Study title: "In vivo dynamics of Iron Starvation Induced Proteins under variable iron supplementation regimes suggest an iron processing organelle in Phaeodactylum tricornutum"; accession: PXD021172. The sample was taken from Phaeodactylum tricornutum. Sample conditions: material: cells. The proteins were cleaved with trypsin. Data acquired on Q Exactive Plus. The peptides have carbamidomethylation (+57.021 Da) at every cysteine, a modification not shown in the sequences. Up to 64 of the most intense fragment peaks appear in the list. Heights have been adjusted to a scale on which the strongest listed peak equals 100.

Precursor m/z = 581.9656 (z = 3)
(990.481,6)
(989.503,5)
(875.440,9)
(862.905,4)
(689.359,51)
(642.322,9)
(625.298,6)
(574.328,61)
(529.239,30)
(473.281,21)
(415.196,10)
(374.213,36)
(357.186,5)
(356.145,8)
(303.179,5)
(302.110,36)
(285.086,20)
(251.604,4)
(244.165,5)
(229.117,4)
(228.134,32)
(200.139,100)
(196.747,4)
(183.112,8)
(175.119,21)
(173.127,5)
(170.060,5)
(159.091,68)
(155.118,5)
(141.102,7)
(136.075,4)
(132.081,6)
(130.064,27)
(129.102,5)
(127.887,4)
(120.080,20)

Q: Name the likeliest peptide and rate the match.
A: NIWDIINWDTVAQR [99%]

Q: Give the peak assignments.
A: imm W (159.091); y1 (175.119); a2 (200.139); b2 (228.134); internal-DI (229.117); y2 (303.179); y3-NH3 (357.186); y3 (374.213); internal-IWD (415.196); y4 (473.281); b4 (529.239); y5 (574.328); b5-NH3 (625.298); b5 (642.322); y6 (689.359); y7 (875.440)

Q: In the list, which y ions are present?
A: y1, y2, y3, y4, y5, y6 and y7.